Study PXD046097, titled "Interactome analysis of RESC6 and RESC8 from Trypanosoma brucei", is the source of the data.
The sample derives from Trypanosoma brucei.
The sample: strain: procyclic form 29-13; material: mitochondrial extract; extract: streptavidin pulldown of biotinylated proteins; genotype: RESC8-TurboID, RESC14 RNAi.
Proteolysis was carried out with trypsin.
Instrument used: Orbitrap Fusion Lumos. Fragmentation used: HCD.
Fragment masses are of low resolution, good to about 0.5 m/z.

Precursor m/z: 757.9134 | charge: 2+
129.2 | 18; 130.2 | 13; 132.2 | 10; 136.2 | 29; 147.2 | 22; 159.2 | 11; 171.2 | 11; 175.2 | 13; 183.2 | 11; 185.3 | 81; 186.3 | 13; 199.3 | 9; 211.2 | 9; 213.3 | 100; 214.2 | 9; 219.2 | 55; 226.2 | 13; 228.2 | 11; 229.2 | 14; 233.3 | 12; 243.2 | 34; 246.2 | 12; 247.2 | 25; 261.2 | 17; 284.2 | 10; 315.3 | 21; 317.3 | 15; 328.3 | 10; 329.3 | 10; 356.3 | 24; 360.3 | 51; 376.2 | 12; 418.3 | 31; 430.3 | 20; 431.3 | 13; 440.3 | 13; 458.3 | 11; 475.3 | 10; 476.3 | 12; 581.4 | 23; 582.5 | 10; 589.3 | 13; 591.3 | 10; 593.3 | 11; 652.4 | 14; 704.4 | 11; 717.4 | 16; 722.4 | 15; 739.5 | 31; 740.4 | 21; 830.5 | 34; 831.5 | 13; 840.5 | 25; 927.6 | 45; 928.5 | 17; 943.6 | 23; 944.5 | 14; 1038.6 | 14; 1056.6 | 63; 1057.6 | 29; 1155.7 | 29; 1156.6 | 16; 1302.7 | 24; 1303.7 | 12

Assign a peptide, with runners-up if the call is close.
1. VLFVESTSAYTAVK (confidence 99%)

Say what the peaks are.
{"y1": 147.2, "y2": 246.2, "y3": 317.3, "y4": 418.3, "y5": 581.4, "y6": 652.4, "y7": 739.5, "y8": 840.5, "y9": 927.6, "y10": 1056.6, "y11": 1155.7, "y12": 1302.7, "b2": 213.3, "b3": 360.3, "y1-H2O": 129.2, "y2-H2O": 228.2, "y2-NH3": 229.2, "y7-NH3": 722.4, "y10-H2O": 1038.6, "a2": 185.3, "immonium Y": 136.2, "y5 isotope": 582.5, "y9 isotope": 928.5, "y10 isotope": 1057.6, "y11 isotope": 1156.6, "y12 isotope": 1303.7}

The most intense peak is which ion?
Ion: b2. m/z: 213.3. Corresponds to the first 2 residues (VL), charge 1+.

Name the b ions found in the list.
b2 and b3.

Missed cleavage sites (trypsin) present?
No site was missed.

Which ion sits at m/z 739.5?
Peak m/z 739.5 -> y7: the last 7 residues (SAYTAVK), charge 1+.